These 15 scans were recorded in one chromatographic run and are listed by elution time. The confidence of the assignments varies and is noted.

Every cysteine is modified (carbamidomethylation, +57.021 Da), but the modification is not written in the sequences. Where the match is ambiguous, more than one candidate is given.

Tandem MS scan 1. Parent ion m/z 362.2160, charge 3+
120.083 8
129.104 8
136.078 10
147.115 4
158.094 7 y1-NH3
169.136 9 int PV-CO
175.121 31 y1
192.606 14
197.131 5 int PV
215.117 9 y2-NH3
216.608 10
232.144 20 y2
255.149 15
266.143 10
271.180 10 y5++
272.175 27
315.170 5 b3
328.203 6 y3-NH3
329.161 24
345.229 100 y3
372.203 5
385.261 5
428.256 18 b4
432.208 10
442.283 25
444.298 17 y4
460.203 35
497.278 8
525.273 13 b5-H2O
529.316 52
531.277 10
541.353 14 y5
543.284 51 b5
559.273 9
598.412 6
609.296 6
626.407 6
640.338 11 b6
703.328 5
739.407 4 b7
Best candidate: KGEIDPVIGR at M+1
Est. probability: 99%
Also possible: none
Intensity explained: 51% | Bond coverage: 7 of 9 | Order taken from the database: K1-E3

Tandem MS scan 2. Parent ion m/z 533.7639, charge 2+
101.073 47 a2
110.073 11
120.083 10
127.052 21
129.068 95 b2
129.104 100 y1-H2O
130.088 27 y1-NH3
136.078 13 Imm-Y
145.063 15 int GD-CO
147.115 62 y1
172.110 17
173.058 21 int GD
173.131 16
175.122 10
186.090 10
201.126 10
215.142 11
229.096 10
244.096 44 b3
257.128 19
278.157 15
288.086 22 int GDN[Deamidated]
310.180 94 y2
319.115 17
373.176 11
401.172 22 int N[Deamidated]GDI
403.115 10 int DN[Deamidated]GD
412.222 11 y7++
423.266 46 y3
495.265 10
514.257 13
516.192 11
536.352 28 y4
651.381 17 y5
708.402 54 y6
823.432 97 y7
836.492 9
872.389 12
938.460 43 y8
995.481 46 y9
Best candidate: AGDN[Deamidated]GDIIYK
Est. probability: 99%
Also possible: none
Intensity explained: 79% | Bond coverage: 9 of 9 | Order taken from the database: none

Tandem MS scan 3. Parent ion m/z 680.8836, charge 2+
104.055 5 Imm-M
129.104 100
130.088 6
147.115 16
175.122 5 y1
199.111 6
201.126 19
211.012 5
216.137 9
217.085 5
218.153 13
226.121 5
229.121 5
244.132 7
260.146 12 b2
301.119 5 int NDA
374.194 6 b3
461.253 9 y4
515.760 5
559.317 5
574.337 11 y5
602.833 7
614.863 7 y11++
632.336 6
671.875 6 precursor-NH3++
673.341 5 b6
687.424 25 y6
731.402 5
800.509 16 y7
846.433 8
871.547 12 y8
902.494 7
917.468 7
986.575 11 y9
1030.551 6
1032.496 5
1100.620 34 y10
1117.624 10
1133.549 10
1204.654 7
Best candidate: MKNDAILINTAR at M+1
Est. probability: 99%
Also possible: none
Intensity explained: 37% | Bond coverage: 9 of 11 | Order taken from the database: N9-A11

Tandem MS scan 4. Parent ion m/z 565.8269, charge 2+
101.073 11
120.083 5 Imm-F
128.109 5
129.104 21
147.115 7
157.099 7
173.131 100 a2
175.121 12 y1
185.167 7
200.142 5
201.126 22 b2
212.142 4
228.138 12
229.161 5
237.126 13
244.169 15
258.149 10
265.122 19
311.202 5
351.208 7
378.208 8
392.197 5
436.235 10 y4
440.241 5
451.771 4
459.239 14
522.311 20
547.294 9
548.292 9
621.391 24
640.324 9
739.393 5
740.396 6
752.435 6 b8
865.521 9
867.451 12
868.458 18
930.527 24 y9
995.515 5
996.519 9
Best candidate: TVKVGIN[Ammonia-loss]GFGR
Est. probability: 35%
Also possible: none

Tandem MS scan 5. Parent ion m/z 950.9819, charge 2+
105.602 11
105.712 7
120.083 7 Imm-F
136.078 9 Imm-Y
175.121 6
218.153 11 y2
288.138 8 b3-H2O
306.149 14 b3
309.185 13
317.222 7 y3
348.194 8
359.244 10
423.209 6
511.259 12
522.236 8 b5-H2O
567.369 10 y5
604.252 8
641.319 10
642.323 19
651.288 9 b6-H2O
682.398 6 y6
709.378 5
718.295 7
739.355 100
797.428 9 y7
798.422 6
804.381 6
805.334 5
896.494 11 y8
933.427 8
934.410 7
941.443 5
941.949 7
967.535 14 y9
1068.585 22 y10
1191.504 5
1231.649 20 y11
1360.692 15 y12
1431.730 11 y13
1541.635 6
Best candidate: FGTYAEYTAVDDHLVAK at M+1
Est. probability: 90%
Also possible: none
Intensity explained: 41% | Bond coverage: 12 of 16 | Order taken from the database: F1-T3, H13-L14, A16-K17

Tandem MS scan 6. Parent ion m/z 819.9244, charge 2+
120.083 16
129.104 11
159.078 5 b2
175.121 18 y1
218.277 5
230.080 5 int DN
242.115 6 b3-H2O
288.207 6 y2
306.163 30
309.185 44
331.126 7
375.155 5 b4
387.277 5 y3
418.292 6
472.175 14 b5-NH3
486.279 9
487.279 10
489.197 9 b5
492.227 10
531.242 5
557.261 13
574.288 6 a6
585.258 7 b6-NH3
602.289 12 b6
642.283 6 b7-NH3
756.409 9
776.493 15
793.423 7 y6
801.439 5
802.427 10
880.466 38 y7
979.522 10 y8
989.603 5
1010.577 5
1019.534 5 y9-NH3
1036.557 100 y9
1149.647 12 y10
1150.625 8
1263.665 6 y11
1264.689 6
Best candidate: ASTDNIGVSNYEVLR at M+1
Est. probability: 99%
Also possible: none
Intensity explained: 55% | Bond coverage: 10 of 14 | Order taken from the database: A1-S2, T3-D4, N10-E12

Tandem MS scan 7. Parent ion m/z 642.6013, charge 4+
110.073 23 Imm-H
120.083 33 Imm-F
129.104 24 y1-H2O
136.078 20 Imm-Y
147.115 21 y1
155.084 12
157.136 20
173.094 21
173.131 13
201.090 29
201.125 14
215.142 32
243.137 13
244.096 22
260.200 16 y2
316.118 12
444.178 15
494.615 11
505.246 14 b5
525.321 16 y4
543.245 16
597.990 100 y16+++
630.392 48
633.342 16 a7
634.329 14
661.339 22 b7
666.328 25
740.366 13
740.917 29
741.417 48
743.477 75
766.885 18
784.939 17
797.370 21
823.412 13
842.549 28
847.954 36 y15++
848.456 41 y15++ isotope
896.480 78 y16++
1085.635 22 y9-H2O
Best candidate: YGQGVVGLPGGCFLGPRPIDQHIK at M+2
Est. probability: 90%
Also possible: none
Intensity explained: 45% | Bond coverage: 7 of 23 | Order taken from the database: Y1-V5, V6-G7, G10-D20, Q21-H22

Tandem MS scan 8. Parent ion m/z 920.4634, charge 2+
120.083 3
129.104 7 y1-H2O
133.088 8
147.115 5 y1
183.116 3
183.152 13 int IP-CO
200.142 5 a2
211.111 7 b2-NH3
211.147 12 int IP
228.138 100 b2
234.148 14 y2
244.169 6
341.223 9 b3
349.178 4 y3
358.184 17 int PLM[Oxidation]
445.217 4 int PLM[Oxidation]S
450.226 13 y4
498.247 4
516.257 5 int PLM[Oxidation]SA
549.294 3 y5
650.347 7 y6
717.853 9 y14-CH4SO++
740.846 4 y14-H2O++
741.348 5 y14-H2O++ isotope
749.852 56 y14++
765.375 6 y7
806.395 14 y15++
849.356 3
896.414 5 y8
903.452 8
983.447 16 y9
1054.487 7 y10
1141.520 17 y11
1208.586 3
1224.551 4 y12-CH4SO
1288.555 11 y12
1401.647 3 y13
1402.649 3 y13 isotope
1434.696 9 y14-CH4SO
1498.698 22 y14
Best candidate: LNIPLM[Oxidation]SASMDTVTDSK at M+1
Est. probability: 99%
Also possible: none
Intensity explained: 92% | Bond coverage: 15 of 16 | Order taken from the database: L1-N2

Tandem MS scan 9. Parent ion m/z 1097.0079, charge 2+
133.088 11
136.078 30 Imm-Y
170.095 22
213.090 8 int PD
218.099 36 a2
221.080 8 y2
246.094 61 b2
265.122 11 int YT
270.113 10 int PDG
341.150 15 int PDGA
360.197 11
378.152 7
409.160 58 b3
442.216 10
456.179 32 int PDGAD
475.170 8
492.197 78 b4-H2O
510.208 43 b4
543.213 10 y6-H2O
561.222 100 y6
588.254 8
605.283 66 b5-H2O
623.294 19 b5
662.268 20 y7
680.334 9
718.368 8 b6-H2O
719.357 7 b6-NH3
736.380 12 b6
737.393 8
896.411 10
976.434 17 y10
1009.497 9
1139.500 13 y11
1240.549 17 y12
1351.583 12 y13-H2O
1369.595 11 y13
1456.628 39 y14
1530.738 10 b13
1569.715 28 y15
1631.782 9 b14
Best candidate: NMYTIISETYKADTPDGADS at M+1
Est. probability: 99%
Also possible: none
Intensity explained: 87% | Bond coverage: 12 of 19 | Order taken from the database: N1-M2, K11-D13, P15-A18, D19-S20

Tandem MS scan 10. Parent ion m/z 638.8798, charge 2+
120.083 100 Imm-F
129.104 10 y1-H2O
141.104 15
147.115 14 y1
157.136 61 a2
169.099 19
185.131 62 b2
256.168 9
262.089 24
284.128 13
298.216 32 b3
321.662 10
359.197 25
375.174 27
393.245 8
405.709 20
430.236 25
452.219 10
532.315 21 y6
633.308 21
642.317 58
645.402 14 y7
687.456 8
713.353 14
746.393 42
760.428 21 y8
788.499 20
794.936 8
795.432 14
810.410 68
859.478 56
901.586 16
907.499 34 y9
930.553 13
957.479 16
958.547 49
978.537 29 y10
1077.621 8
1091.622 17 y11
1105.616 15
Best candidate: AILAFDLGGTAVK at M+1
Est. probability: 99%
Also possible: none
Intensity explained: 40% | Bond coverage: 7 of 12 | Order taken from the database: A1-I2, G8-V12

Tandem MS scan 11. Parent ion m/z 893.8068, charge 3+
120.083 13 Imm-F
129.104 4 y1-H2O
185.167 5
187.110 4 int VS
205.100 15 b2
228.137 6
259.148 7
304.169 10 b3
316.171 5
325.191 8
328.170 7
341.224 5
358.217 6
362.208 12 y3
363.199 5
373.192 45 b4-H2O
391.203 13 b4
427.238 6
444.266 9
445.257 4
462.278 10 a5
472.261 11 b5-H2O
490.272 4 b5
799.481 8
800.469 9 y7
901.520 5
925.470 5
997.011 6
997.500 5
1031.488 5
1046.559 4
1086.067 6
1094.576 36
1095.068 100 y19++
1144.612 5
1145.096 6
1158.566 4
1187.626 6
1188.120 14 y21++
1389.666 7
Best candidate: FGVSVPVSEFDRAEWATPN[Deamidated]LISQK at M+1
Est. probability: 45%
Also possible: FGVSVPVSEFDRAEWATPNLISQK at M+2 - 10%

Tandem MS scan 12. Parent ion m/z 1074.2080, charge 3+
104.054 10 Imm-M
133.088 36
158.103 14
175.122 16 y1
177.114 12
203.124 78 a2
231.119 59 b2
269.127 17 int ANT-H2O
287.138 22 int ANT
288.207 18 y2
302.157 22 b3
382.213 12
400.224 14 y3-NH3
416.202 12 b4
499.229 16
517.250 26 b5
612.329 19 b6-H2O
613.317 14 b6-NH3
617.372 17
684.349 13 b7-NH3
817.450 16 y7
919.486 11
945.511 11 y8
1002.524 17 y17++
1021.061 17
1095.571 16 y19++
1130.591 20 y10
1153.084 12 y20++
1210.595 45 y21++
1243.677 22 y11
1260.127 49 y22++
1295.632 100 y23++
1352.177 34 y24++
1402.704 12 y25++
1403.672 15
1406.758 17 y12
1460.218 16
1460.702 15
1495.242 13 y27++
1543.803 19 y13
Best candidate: MVANTIAVDDADLEAFHYLNAQGTELEIR at M+1
Est. probability: 99%
Also possible: none
Intensity explained: 80% | Bond coverage: 18 of 28 | Order taken from the database: M1-V2, A11-D12, L13-F16, N20-A21, G23-E27

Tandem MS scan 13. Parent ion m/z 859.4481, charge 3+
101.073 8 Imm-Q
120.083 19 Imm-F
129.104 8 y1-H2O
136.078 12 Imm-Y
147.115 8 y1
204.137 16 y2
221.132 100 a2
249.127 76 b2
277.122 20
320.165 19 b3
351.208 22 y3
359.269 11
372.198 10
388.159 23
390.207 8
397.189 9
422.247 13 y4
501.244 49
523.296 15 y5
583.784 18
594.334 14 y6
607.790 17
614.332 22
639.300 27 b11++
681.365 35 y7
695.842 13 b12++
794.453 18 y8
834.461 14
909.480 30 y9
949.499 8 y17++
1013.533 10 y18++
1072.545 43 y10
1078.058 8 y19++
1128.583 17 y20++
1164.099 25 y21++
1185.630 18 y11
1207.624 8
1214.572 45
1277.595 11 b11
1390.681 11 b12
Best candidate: TFATEQAERDQLLYDISATAFGK at M+1
Est. probability: 90%
Also possible: none
Intensity explained: 70% | Bond coverage: 17 of 22 | Order taken from the database: T1-F2, A7-Q11

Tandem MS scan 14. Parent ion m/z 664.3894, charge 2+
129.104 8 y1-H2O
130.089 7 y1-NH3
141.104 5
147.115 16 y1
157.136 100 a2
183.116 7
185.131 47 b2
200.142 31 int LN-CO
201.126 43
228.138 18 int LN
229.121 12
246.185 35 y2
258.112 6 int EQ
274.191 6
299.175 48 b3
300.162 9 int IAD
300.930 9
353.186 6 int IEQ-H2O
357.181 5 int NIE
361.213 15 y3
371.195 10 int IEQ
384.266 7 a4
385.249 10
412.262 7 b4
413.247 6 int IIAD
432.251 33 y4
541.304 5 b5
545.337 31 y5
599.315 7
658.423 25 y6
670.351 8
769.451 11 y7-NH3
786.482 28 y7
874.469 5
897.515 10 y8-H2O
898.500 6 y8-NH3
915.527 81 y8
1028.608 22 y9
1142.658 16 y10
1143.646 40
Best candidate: ALNIEQIIADVK at M+1
Est. probability: 75%
Also possible: ALN[Deamidated]IEQIIADVK - 15%

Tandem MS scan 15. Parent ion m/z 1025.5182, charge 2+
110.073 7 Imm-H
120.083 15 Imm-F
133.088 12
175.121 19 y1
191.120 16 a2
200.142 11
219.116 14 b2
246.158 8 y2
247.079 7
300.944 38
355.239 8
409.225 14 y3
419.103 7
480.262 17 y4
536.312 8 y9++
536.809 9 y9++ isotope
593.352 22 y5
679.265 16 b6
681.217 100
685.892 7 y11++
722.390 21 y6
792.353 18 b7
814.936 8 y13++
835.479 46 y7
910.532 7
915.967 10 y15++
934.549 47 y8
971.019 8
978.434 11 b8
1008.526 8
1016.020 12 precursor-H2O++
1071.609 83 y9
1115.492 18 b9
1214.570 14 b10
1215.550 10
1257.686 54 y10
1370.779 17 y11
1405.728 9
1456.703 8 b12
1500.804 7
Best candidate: AFSDEELWHVLELAYAR at M+1
Est. probability: 99%
Also possible: none
Intensity explained: 70% | Bond coverage: 13 of 16 | Order taken from the database: A1-F2, S3-D4

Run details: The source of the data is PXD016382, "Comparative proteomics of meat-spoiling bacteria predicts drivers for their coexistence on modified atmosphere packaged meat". Conditions of this sample: material: bacterial cells; medium: meat simulation medium; time: exponential growth phase. The protease here was trypsin. Recorded with HCD fragmentation (instrument: Q Exactive HF-X).